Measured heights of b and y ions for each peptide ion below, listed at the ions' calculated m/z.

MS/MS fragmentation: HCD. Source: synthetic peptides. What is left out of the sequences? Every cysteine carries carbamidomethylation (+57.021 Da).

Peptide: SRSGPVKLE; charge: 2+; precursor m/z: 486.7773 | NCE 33
148.060 14 y1
243.127 7 b5^2
244.140 3 b2
261.145 31 y2
356.709 2 b7^2
388.194 8 b4
389.239 11 y3
413.251 63 b8^2
485.247 2 b5
584.315 100 b6
712.410 73 b7
729.414 2 y7

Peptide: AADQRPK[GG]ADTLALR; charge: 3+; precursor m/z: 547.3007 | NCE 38
143.081 23 b2
175.119 38 y1
258.108 6 b3
359.240 17 y3
472.324 10 y4
542.268 8 b5
549.817 16 y9^2
573.372 39 y5
627.867 16 y10^2
688.399 18 y6
691.897 100 y11^2
749.410 77 y12^2
759.436 18 y7
784.929 29 y13^2
1098.627 20 y9

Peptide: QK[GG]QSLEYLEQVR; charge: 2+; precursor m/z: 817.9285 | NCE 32
175.119 19 y1
274.187 9 y2
371.204 24 b2
402.246 23 y3
499.262 11 b3
531.289 33 y4
644.373 32 y5
807.436 74 y6
936.479 81 y7
1049.563 42 y8
1136.595 100 y9
1264.653 94 y10

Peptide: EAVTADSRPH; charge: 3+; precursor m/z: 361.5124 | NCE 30
156.077 13 y1
201.087 8 b2
248.635 39 y4^2
253.130 14 y2
306.148 10 y5^2
341.667 31 y6^2
392.191 32 y7^2
409.231 5 y3
441.725 2 y8^2
496.263 61 y4
611.290 100 y5
682.327 48 y6
783.374 19 y7

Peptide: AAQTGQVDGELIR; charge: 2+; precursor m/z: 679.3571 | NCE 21
143.081 11 b2
175.119 27 y1
271.140 38 b3
288.203 7 y2
372.188 39 b4
401.287 16 y3
429.209 18 b5
544.291 8 y10^2
557.268 19 b6
587.351 20 y5
608.320 100 y11^2
643.839 16 y12^2
656.336 28 b7
702.378 67 y6
771.363 13 b8
801.446 52 y7
929.505 28 y8
957.427 8 b10
986.527 78 y9
1087.574 87 y10
1183.595 11 b12
1215.633 5 y11

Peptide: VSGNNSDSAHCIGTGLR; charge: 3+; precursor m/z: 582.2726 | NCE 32
175.119 18 y1
187.108 30 b2
244.129 3 b3
288.203 2 y2
345.224 11 y3
358.172 2 b4
388.708 2 y7^2
446.272 7 y4
457.237 21 y8^2
492.756 4 y9^2
503.294 56 y5
536.272 21 y10^2
593.785 19 y11^2
616.378 30 y6
637.301 39 y12^2
694.323 36 y13^2
751.344 17 y14^2
776.408 57 y7
779.855 72 y15^2
785.849 3 b16^2
823.371 100 y16^2
913.467 37 y8
984.504 13 y9
1071.536 14 y10
1186.563 14 y11
1273.595 6 y12

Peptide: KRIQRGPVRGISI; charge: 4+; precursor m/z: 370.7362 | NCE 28
132.102 9 y1
219.134 4 y2
341.727 2 b5^2
364.568 3 b9^3
383.576 11 b10^3
421.270 20 b11^3
450.281 100 b12^3
451.281 4 y12^3
631.402 1 b11^2

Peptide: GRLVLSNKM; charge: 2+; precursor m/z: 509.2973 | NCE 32
150.058 19 y1
214.130 7 b2
278.153 26 y2
392.196 3 y3
426.282 39 b4
434.772 3 b8^2
479.228 8 y4
539.366 84 b5
592.312 5 y5
626.398 55 b6
691.381 3 y6
740.441 100 b7
868.536 16 b8

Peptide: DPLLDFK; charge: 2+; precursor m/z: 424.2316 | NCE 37
147.113 42 y1
213.087 21 b2
294.181 100 y2
326.171 10 b3
366.718 2 y6^2
409.208 26 y3
439.255 11 b4
522.292 27 y4
635.376 19 y5
732.429 1 y6

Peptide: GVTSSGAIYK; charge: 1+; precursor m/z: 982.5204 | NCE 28
147.113 7 y1
310.176 24 y2
423.260 52 y3
489.230 9 b6
494.297 27 y4
551.319 40 y5
560.267 100 b7
638.351 27 y6
673.352 69 b8
725.383 39 y7
826.430 40 y8
836.415 25 b9